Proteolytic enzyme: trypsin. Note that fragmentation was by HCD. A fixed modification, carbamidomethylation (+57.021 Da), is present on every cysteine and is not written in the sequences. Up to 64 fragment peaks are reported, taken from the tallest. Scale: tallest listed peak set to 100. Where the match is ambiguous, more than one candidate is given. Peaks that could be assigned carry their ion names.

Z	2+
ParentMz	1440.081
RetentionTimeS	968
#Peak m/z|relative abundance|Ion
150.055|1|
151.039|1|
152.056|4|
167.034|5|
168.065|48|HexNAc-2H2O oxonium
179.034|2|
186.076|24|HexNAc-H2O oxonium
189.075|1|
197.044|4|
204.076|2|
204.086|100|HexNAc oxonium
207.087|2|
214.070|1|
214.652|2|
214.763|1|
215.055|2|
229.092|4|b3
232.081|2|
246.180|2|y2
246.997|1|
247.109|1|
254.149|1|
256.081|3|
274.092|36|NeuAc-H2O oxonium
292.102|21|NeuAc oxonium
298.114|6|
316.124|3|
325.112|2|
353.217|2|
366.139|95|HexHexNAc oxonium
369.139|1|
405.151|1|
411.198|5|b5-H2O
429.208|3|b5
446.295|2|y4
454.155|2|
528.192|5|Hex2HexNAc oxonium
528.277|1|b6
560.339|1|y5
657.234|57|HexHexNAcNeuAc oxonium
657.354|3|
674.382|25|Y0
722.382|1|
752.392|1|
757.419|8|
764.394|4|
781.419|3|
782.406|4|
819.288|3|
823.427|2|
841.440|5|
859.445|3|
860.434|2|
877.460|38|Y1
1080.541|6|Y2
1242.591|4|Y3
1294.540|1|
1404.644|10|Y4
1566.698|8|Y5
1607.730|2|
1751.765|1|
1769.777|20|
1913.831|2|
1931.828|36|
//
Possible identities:
1. GGN(HexNAc4Hex5NeuAc2)LSVK - 0.90
PTMs: an N-glycan of composition HexNAc4Hex5NeuAc2 on N3
Chemical formula: C112H187N15O71
Calculated mass: 2878.1483 Da
Share of listed intensity explained: 76%
Bonds covered: 4 of 6
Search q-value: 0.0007
Neutral mass: 2878.147 Da
Order not shown by the fragments: L4-S5